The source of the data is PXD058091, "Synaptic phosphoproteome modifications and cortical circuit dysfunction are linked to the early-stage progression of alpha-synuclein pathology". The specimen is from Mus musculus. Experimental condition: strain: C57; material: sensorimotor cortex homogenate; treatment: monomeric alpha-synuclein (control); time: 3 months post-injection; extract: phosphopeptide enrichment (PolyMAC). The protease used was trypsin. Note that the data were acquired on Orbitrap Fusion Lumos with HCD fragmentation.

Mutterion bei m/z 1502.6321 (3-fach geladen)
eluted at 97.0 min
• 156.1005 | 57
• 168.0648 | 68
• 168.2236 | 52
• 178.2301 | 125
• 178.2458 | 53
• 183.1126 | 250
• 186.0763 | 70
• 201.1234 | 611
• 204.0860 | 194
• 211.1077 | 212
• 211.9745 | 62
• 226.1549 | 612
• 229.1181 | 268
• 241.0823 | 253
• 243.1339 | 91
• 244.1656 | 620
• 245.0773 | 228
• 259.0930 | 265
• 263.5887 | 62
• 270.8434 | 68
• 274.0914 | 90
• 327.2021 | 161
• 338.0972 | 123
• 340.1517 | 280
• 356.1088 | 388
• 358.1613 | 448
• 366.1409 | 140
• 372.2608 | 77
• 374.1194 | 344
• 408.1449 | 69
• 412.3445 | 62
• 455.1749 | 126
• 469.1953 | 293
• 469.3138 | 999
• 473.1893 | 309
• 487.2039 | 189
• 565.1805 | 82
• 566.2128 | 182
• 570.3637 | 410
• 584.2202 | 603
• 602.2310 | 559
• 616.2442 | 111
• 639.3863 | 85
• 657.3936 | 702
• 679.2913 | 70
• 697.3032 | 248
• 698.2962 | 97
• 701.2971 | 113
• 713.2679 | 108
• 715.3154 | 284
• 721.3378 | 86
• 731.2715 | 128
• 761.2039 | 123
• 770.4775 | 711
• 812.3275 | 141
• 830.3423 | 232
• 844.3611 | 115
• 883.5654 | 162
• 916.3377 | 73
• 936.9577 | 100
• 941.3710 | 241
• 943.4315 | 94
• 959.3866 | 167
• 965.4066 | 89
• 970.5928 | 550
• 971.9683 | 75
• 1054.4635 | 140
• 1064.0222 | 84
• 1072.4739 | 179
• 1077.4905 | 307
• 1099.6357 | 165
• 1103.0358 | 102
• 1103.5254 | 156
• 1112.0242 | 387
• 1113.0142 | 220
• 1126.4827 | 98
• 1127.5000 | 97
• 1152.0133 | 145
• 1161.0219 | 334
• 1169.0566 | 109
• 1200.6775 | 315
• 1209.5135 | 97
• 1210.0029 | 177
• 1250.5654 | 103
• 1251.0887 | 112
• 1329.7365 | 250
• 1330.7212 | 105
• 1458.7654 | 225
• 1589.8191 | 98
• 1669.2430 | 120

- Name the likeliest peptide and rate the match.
  EVEEDLDELYDSLEMYNPS(+79.97)DS(+79.97)GPEMEETESILSTPKPK, 0.95

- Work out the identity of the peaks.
  244.1656  y2
372.2608  y3
469.3138  y4
570.3637  y5
657.3936  y6
770.4775  y7
883.5654  y8
970.5928  y9
1099.6357  y10
1200.6775  y11
1329.7365  y12
1458.7654  y13
1589.8191  y14
1210.0029  y21(2+)
229.1181  b2
358.1613  b3
487.2039  b4
602.2310  b5
715.3154  b6
830.3423  b7
959.3866  b8
1072.4739  b9
226.1549  y2-H2O
639.3863  y6-H2O
1161.0219  y21-H3PO4(2+)
211.1077  b2-H2O
340.1517  b3-H2O
469.1953  b4-H2O
584.2202  b5-H2O
697.3032  b6-H2O
812.3275  b7-H2O
941.3710  b8-H2O
1054.4635  b9-H2O
201.1234  a2
241.0823  internal EE-H2O
243.1339  internal EL
245.0773  internal ED
259.0930  internal EE
327.2021  internal TPK
356.1088  internal EED-H2O
374.1194  internal EED
473.1893  internal VEED

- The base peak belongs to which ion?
  The peak at m/z 469.3138 is the ion y4, which here means the last 4 residues (PKPK), charge 1+.

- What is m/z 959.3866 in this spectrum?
  m/z 959.3866 is labelled b8, which refers to the first 8 residues (EVEEDLDE), charge 1+.